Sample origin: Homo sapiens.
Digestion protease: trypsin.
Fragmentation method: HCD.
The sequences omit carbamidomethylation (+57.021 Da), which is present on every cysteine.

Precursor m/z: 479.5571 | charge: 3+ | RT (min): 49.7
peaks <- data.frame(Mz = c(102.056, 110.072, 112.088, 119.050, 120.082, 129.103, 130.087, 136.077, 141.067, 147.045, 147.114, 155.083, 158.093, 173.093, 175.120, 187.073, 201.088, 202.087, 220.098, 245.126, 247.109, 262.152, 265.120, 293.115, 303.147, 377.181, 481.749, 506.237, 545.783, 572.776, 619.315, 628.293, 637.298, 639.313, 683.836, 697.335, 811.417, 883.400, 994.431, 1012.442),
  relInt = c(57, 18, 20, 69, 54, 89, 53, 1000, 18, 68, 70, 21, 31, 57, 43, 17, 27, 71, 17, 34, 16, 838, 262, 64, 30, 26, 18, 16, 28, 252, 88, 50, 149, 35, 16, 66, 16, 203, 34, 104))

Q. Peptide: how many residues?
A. Number of residues: 11.

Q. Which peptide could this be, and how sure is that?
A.
1. YEGEYRYVN(deam)SR | 99%

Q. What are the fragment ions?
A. Imm-Y = 136.077, y2 = 262.152, a2 = 265.120, y9 2+ = 572.776, y10 2+ = 637.298, b2 = 293.115, Imm-E = 102.056, y10-H2O 2+ = 628.293, y1 = 175.120, y5 = 639.313, y2-NH3 = 245.126, y1-NH3 = 158.093, y3 = 377.181, Imm-R-NH3 = 112.088, EG internal = 187.073, GEYR internal = 506.237

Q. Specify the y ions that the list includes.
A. y1, y2, y3, y5, y9 and y10.

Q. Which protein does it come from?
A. ATP-binding cassette sub-family D member 3 (ABCD3, P28288), residues 261 to 271.